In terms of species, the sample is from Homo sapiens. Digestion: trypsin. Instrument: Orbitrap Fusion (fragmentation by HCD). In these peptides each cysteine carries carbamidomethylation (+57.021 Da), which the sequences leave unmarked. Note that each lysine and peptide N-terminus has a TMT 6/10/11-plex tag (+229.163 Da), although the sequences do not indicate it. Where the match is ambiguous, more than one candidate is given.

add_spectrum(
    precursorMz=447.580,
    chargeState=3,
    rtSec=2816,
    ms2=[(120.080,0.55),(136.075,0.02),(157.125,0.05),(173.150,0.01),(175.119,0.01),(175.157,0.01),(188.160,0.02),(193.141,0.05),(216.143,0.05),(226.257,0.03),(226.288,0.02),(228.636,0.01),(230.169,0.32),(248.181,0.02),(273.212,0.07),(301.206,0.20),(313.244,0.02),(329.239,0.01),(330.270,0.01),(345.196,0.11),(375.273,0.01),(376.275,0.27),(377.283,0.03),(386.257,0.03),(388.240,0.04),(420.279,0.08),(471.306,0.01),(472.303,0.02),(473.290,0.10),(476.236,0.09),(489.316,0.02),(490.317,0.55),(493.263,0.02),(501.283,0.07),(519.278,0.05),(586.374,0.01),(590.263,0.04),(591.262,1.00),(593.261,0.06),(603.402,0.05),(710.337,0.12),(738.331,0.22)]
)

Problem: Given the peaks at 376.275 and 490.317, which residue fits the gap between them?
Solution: Difference 114.042, in line with asparagine (N) (residue mass 114.043).

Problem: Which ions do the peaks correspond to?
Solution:
120.080  imm(F)
230.169  tag ion
345.196  b1
376.275  y1
473.290  y2-NH3
476.236  b2
490.317  y2
586.374  y3-NH3
591.262  b3
603.402  y3
710.337  a4
738.331  b4

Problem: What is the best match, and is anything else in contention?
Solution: DMDFLNK
Confidence: high